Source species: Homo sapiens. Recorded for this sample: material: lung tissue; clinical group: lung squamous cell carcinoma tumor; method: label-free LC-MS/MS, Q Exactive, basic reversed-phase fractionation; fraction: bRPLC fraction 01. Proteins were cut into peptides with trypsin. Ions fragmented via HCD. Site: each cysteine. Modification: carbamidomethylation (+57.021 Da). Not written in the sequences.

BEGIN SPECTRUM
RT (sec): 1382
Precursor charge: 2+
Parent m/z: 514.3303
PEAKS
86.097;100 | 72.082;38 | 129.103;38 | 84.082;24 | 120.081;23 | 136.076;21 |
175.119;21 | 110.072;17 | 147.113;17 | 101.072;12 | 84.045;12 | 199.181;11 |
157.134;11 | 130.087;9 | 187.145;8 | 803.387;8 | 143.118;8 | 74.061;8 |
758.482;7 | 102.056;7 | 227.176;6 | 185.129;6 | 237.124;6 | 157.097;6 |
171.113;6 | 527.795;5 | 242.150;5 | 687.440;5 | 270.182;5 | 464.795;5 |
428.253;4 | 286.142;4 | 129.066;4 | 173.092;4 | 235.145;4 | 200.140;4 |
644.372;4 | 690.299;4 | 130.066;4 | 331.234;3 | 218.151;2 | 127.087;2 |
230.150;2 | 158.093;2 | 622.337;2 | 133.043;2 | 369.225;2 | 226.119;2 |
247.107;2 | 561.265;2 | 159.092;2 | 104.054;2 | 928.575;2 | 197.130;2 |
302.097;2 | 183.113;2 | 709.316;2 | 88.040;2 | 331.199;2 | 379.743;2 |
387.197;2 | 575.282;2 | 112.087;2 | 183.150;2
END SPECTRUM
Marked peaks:
72.082: imm V
84.082: imm K-17
86.097: imm L/I
88.040: imm D
129.103: a2
130.087: y1-17
143.118: int(GL-28)
147.113: y1
157.097: b2
157.134: int(LA-28)
171.113: int(GL)
185.129: int(LA)
200.140: y2-18
218.151: y2
242.150: int(GLA)
270.182: b3
331.234: y3
379.743: y7(2+)
428.253: y4-18
464.795: y9(2+)
687.440: y6
758.482: y7
928.575: y9
Putative peptide: VGLALKDLAK
Reliability: 99%
Modifications: none; Molecular formula: C47H86N12O13; Calculated monoisotopic mass: 1026.6437 Da; Precursor error: +2.3 ppm; Intensity explained: 57%; Protein match: NEDD8 ultimate buster 1 (NUB1, Q9Y5A7); Protein positions: 34-43; Taxon: Homo sapiens; Neutral mass: 1026.646 Da; Residues whose order the peaks leave open: L5-D7